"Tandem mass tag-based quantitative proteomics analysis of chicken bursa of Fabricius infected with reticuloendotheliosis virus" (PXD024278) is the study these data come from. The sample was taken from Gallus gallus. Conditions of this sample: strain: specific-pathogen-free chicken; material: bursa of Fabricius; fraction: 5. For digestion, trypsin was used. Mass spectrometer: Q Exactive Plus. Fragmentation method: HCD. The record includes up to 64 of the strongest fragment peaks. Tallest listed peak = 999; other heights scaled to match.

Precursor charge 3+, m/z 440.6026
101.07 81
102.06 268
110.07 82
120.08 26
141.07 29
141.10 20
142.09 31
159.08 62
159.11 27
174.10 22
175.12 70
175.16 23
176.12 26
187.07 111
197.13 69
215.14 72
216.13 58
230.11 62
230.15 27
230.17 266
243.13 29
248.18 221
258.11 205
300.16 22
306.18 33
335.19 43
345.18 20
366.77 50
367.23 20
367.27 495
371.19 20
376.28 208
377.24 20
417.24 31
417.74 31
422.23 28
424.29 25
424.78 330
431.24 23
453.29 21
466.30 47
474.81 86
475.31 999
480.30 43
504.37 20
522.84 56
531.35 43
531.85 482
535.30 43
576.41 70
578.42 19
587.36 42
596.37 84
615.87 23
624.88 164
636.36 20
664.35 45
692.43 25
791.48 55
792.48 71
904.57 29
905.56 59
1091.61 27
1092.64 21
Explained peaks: y1 = 376.28 | y2^2+ = 367.27 | y3^2+ = 424.78 | y4^2+ = 475.31 | y5^2+ = 531.85 | y6^2+ = 596.37 | y7^2+ = 624.88 | b3 = 258.11 | b4 = 371.19 | y4-H2O^2+ = 466.30 | y5-H2O^2+ = 522.84 | y6-H2O^2+ = 587.36 | a2 = 101.07 | a3 = 230.11 | internal-GE-CO = 159.08 | internal-GE = 187.07 | internal-LT-H2O = 197.13 | internal-LT = 215.14 | internal-EL = 243.13 | internal-GEL = 300.16 | imm(E) = 102.06 | cleaved tag = 230.17
Candidate: AGELTDK[TMT6plex]K[TMT6plex]
Reliability: 99%
Mods: a TMT 6/10/11-plex tag on K7 and a TMT 6/10/11-plex tag on K8; Molecular formula: C52[13C]8H104N12[15N]2O18; From protein: RNA helicase (LOC121108097, A0A8V0ZPM1); Residues: 2-9; Measured neutral mass: 1318.786 Da; Order taken from the database: none